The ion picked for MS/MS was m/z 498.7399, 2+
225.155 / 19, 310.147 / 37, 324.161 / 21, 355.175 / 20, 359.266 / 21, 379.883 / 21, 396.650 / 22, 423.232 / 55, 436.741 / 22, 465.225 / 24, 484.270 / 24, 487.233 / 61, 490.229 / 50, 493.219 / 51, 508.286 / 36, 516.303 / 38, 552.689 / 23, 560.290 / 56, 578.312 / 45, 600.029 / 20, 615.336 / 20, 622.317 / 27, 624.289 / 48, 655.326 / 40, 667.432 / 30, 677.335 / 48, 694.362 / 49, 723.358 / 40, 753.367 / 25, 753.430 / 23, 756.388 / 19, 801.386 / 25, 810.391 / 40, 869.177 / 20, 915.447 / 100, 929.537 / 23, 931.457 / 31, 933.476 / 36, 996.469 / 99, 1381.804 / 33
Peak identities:
* 487.233 = y4
* 624.289 = y5
* 723.358 = y6
* 810.391 = y7
* 694.362 = b6
* 423.232 = y4-CH4SO
* 560.290 = y5-CH4SO
* 355.175 = b3-H2O
* 490.229 = prec-NH3 2+
* 996.469 = prec
Putative peptide: WSVHIAM(+15.99)H (0.98)
Modifications: oxidation on M7; Formula: C45H65N13O11S; Bond coverage: 5 of 7; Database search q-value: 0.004; Protein match: Fascin (Fscn1, Q61553); Position in protein: 132-139; Observed mass: 995.465 Da; Specificity: one end was not made by the enzyme

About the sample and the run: The origin of the sample is Mus musculus. Conditions of this sample: treatment: proximity-dependent biotinylation of Lima1 interactors; extract: anti-biotin antibody enrichment of biotinylated peptides. The protease used was trypsin. Instrument of acquisition: timsTOF Pro. Fragment peaks have been charge-reduced to 1+ wherever their charge could be determined.